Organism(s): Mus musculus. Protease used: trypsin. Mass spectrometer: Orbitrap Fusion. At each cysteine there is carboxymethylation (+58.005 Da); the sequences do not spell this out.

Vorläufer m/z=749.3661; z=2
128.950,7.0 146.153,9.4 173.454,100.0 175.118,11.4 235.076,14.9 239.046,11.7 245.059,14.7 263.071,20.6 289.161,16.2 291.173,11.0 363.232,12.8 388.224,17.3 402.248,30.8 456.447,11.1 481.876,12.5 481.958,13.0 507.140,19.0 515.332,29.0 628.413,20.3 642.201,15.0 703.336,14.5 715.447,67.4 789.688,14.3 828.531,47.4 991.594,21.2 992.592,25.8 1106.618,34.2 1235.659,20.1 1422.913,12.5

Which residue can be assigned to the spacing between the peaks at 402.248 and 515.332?
The difference is 113.084, which corresponds to leucine or isoleucine (L/I), residue mass 113.084.

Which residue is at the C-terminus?
Arginine, written R.

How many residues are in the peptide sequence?
12 amino acid residues.

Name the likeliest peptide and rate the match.
CTEDYLSLILNR
P(correct): 0.99
Other candidates: -

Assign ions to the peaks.
y1 at 175.12, a2 at 235.08, b2-H2O at 245.06, b2 at 263.07, y2 at 289.16, y3 at 402.25, b4 at 507.14, y4 at 515.33, y5 at 628.41, y6 at 715.45, y7 at 828.53, y8 at 991.59, y8 isotope at 992.59, y9 at 1106.62, y10 at 1235.66

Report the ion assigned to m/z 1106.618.
m/z 1106.618 represents y9, namely the last 9 residues (DYLSLILNR), charge 1+.

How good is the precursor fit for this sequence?
The theoretical value, m/z 749.3663, yields a relative error of -0.3 ppm.

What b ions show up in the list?
b2 and b4.